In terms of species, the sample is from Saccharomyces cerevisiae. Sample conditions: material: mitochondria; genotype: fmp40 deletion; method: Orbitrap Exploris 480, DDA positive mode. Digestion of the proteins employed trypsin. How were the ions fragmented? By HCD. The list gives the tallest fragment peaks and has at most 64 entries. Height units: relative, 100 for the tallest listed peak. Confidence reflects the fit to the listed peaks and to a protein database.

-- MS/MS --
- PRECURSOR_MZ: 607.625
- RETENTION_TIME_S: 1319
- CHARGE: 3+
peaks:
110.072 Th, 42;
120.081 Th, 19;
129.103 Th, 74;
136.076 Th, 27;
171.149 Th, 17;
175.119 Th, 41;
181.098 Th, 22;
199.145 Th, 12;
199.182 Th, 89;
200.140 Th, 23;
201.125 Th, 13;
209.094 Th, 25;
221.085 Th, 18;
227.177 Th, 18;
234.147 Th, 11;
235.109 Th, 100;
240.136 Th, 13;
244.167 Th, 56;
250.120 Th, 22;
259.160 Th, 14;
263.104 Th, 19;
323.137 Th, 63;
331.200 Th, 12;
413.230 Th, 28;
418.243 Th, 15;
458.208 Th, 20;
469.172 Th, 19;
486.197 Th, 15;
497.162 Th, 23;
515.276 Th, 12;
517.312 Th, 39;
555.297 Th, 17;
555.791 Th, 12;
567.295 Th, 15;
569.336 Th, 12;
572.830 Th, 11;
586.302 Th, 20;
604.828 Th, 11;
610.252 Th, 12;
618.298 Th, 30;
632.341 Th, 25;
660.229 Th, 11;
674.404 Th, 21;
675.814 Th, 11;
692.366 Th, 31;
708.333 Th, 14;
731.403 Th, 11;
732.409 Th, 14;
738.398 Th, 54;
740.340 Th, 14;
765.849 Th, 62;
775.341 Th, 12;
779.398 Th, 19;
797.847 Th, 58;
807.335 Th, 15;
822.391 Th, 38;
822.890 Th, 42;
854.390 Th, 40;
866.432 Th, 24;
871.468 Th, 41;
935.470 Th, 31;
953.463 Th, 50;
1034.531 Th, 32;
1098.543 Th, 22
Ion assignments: 175.12 (y1), 418.24 (y3), 517.31 (y4), 259.16 (y4++), 632.34 (y5), 731.40 (y6), 935.47 (y8), 1098.54 (y9), 618.30 (y10++), 675.81 (y11++), 740.34 (y12++), 797.85 (y13++), 854.39 (y14++), 227.18 (b2), 871.47 (y8-CH4SO), 1034.53 (y9-CH4SO), 586.30 (y10-CH4SO++), 708.33 (y12-CH4SO++), 765.85 (y13-CH4SO++), 822.39 (y14-CH4SO++), 199.18 (a2), 497.16 (int. DEDH), 110.07 (imm H), 136.08 (imm Y), 822.89 (y14-CH4SO++ M+1)
Proposed sequence: ILDEDHYGM(ox)VDVKDR (0.99)
Backbone bonds with an ion: 12 of 14; Organism: Saccharomyces cerevisiae; Neutral mass: 1819.853 Da; Residues whose order the peaks leave open: G8-M9, K13-D14
Likely also present: DFSSSPTYSPK [z=2] - 244.17 (y2), 263.10 (b2), 331.20 (y3), 692.37 (y6), 779.40 (y7), 866.43 (y8), 953.46 (y9)